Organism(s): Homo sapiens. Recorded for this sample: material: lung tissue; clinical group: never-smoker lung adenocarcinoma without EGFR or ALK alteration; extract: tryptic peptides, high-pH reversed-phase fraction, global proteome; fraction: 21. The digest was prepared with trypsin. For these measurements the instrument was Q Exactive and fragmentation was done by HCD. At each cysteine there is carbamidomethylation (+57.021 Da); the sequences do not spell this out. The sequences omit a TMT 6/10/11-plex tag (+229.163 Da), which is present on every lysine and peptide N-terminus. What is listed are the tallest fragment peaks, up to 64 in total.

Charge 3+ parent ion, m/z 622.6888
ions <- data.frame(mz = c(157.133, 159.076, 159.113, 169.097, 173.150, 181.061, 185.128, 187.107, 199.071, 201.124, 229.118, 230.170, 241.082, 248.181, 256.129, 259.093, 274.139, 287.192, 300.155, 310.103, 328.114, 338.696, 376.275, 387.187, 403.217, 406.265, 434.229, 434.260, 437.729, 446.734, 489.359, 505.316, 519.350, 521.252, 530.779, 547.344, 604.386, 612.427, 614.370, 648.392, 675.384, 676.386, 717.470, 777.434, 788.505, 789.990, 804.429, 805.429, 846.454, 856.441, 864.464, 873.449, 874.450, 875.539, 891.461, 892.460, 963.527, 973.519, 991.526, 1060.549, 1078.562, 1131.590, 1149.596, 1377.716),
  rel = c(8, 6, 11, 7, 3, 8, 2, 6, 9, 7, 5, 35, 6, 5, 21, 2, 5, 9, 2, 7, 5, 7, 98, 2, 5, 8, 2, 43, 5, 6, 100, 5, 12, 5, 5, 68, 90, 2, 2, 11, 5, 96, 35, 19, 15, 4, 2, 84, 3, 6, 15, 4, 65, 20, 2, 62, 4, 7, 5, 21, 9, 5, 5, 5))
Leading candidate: GFLEESVSALDIK
Estimated probability: 0.90
Formula: C79[13C]8H142N16[15N]2O26 | Calculated mass: 1865.0552 Da | Precursor mass error: -5.7 ppm | Bond coverage: 12 of 12 | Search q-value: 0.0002 | Protein match: Collagen alpha-6(VI) chain (COL6A6, A6NMZ7) | Taxon: Homo sapiens | Observed mass: 1865.045 Da | Order taken from the database: none
Identified fragments: internal AL-CO = 157.133, internal SA = 159.076, internal SV-CO = 159.113, internal SV-H2O = 169.097, internal AL = 185.128, internal SV = 187.107, internal LD-CO = 201.124, internal LD = 229.118, whole tag = 230.170, internal EE-H2O = 241.082, internal SVS-H2O = 256.129, internal EE = 259.093, internal SVS = 274.139, b(1) = 287.192, internal ALD = 300.155, y(1) = 376.275, internal SALD = 387.187, a(2) = 406.265, b(2) = 434.260, y(2) = 489.359, a(3) = 519.350, b(3) = 547.344, y(3) = 604.386, a(4) = 648.392, b(4) = 676.386, y(4) = 717.470, a(5) = 777.434, y(5) = 788.505, b(5) = 805.429, a(6) = 864.464, b(6)-H2O = 874.450, y(6) = 875.539, b(6) = 892.460, b(7)-H2O = 973.519, b(7) = 991.526, b(8)-H2O = 1060.549, b(8) = 1078.562, b(9)-H2O = 1131.590, b(9) = 1149.596, b(11) = 1377.716